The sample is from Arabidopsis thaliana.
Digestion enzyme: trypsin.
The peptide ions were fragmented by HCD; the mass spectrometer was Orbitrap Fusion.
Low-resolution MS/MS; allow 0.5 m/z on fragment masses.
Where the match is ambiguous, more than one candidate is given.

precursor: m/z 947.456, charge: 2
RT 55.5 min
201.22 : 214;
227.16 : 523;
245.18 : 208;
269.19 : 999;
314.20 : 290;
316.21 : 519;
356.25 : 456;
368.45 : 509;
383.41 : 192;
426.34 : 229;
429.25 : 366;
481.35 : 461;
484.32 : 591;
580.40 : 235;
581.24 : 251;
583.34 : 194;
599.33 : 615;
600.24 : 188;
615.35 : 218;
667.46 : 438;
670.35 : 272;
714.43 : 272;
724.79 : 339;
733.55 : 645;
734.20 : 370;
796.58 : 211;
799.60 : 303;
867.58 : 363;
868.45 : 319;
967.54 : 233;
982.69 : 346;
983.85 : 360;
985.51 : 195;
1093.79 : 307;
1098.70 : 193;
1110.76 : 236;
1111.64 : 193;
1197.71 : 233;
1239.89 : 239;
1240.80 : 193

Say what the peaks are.
- y2, 269.19
- y13²⁺, 733.55
- y3, 368.45
- y4, 481.35
- y6, 667.46
- b4, 429.25
- y8, 867.58
- y9, 982.69
- b3, 314.20
- y10, 1110.76
- y5, 580.40
- y7, 796.58
- y10 iso1, 1111.64

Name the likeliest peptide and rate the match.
{"IAEDPEEQDAESVLVLH": 0.99}

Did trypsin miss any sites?
No site was missed.